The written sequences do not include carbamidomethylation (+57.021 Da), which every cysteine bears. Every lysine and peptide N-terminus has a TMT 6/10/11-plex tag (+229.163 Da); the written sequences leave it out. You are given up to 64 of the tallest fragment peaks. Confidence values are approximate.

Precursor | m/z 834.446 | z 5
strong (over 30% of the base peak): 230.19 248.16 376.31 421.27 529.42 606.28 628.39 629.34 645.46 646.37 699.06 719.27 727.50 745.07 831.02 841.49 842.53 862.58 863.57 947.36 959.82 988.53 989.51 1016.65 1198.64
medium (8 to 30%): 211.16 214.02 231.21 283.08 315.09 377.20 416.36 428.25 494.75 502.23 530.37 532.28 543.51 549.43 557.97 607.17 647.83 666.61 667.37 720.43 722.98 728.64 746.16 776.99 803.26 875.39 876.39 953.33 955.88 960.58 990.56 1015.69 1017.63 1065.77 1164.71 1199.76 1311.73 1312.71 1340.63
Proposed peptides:
  GELVVNFPLIPGHEGAGIVESVGDGVCSM[+15.9949]KPGDK: 90%
Matched intensity: 42%
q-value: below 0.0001
From protein: Alcohol dehydrogenase 6A (class V) (Adh6a, E9Q5Z6)
Neutral mass: 4167.194 Da
Stretches of unproven order: G1-E2, P11-I18, V19-D24, G25-V26, C27-K30, P31-D33
Identified fragments: 376.31 is y1 | 377.20 is y1 isotope | 416.36 is b2 | 529.42 is b3 | 543.51 is b8(2+) | 628.39 is b4 | 629.34 is b4 isotope | 645.46 is y4 | 699.06 is y8(2+) | 727.50 is b5 | 728.64 is b5 isotope | 776.99 is y10(2+) | 831.02 is parent-H2O(5+) | 841.49 is b6 | 842.53 is b6 isotope | 953.33 is y24(3+) | 988.53 is b7 | 1015.69 is b18(2+) | 1198.64 is b9 | 1199.76 is b9 isotope | 1311.73 is b10 | 1312.71 is b10 isotope

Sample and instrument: Sample organism: Mus musculus. Mice were treated with chemotherapy (doxorubicin, cyclophosphamide and paclitaxel) to relate intestinal inflammation, gut microbiome changes and cognitive changes. Proteins were quantified in one TMT multiplex combining treated and control samples, split into basic-pH super-fractions. Protein reduced, alkylated, chloroform/methanol extracted, trypsin digested, TMT 10-plex labelled and pooled; high-pH reversed-phase fractionation into 18 super-fractions; nanoLC C18 on Orbitrap Eclipse with SPS-MS3 reporter quantification. Protease: trypsin. The mass spectrometer was Orbitrap Eclipse. Low-resolution MS/MS; allow 0.5 m/z on fragment masses.